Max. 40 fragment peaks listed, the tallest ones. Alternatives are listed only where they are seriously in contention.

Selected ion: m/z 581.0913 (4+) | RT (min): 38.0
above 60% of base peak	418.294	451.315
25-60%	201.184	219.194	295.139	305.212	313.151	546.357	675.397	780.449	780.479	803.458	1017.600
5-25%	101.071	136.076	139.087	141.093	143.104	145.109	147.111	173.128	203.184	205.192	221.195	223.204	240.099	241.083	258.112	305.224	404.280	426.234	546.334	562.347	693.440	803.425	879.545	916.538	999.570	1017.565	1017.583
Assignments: y1 +K(+304.21) 451.32 | y3 +LE 693.44 | y4 +S 780.48 | y5 +V 879.55 | b1 +(+304.21)-I 418.29 | b2 +Q 546.36 | b3 +E 675.40 | b4 +Q 803.46 | b5 +L 916.54 | b6 +T 1017.58 | y2-18 562.35 | b6-18 999.57 | int PSQ-18 295.14 | int PSQ 313.15 | int PSQI 426.23 | imm Q 101.07 | intact tag 305.21
First choice: (+304.21)-IQEQLTPSQIVSLEK(+304.21)
Certainty: 0.99
Formula: C89[13C]14H177N25[15N]2O32
Calculated monoisotopic mass: 2320.3463 Da
Error: -4.4 ppm
Matched intensity: 61%
Protein: Transcription factor A, mitochondrial (TFAM, A0ABI7ZCS7)
Organism: Felis catus
Precursor neutral mass: 2320.336 Da

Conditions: Biological source: Felis catus. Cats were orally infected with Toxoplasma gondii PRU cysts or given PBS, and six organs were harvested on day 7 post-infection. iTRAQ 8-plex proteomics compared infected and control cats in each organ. Conditions of this sample: time: 7 days post-infection. The protease used was trypsin. Instrument: TripleTOF 5600.